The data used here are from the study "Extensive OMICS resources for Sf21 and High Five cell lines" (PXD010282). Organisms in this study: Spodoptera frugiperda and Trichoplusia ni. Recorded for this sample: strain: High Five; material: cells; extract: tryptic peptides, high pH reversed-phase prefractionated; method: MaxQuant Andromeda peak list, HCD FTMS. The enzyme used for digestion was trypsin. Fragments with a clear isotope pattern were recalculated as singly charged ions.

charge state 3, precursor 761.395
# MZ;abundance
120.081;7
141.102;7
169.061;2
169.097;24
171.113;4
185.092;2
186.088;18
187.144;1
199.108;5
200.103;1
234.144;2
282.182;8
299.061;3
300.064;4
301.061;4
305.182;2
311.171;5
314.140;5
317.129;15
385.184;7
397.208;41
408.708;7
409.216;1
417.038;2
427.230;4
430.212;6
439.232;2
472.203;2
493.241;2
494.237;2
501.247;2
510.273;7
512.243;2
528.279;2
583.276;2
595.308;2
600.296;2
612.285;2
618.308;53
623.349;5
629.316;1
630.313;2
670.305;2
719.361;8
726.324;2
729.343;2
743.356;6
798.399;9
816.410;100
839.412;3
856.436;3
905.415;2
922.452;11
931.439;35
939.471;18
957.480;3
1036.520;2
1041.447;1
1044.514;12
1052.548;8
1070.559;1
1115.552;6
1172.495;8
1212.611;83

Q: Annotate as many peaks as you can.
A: 234.144: y2; 305.182: y3; 618.308: y6; 719.361: y7; 816.410: y8; 408.708: y8++; 931.439: y9; 1044.514: y10; 1115.552: y11; 1212.611: y12; 186.088: b2; 317.129: b3; 430.212: b4; 501.247: b5; 629.316: b6; 743.356: b7; 856.436: b8; 957.480: b9; 1070.559: b10; 600.296: y6-H2O; 798.399: y8-H2O; 169.061: b2-NH3; 612.285: b6-NH3; 726.324: b7-NH3; 839.412: b8-NH3; 939.471: b9-H2O; 1052.548: b10-H2O; 141.102: internal PA-CO; 169.097: internal PA; 171.113: internal PT-CO; 185.092: internal PS; 199.108: internal PT; 200.103: internal AQ; 282.182: internal IPA; 397.208: internal PALD; 427.230: internal IAQN; 472.203: internal PSEAS; 583.276: internal PTPSEA; 595.308: internal PALDPT

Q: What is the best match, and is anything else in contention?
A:
* ANMIAQNLTIPALDPTPSEASK [99%]